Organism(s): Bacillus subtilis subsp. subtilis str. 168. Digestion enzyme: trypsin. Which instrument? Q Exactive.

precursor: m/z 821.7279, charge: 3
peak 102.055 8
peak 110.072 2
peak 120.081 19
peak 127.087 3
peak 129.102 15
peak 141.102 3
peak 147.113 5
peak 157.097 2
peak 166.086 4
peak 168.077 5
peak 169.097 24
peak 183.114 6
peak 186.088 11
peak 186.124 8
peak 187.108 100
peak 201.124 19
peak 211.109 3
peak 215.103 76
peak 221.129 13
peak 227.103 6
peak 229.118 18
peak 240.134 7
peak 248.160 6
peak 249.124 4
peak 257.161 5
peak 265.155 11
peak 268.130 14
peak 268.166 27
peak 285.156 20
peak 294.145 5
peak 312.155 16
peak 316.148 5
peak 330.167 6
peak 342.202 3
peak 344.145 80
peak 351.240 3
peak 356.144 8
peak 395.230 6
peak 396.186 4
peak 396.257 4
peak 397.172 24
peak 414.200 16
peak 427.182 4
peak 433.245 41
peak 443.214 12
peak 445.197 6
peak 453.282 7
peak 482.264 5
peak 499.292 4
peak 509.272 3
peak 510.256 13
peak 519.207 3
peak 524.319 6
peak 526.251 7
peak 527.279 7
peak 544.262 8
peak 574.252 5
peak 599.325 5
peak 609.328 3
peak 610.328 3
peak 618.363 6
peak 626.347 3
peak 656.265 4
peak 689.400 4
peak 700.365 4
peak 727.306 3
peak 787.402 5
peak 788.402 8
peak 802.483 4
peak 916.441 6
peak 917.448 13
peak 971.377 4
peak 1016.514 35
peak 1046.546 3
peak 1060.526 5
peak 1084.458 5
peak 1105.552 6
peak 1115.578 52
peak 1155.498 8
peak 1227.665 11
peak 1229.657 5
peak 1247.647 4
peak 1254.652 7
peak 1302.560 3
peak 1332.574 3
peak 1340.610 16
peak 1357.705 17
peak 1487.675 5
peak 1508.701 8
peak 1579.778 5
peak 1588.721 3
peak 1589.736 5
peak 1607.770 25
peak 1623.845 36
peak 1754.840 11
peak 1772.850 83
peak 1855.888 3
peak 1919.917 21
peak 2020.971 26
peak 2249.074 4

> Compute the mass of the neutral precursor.
2462.162 Da. Working: subtract the proton mass 1.00728 from the m/z, then multiply by 3.

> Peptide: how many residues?
Number of residues: 22.

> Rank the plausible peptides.
DVEVTFPEEYHAEDLAGKPAVF [near certain]

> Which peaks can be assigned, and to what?
102.055  immonium E
110.072  immonium H
120.081  immonium F
141.102  int PA-CO
166.086  y_1
169.097  int PA
183.114  int VT-H2O
186.124  int GK
187.108  a_2
201.124  int VT
211.109  int VE-H2O
215.103  b_2
221.129  int TF-CO
227.103  int PE
229.118  int VE
249.124  int TF
257.161  int AGK
265.155  y_2
268.166  int PAV
312.155  int EVT-H2O
316.148  a_3
330.167  int EVT
344.145  b_3
356.144  int PEE
433.245  y_4
443.214  b_4
519.207  int PEEY
526.251  b_5-H2O
544.262  b_5
618.363  y_6
656.265  int PEEYH
689.400  y_7
727.306  int PEEYHA
802.483  y_8
1046.546  y_10
1060.526  y_19 2+
1254.652  y_12
1754.840  y_16-H2O
1772.850  y_16
1919.917  y_17
2020.971  y_18
2249.074  y_20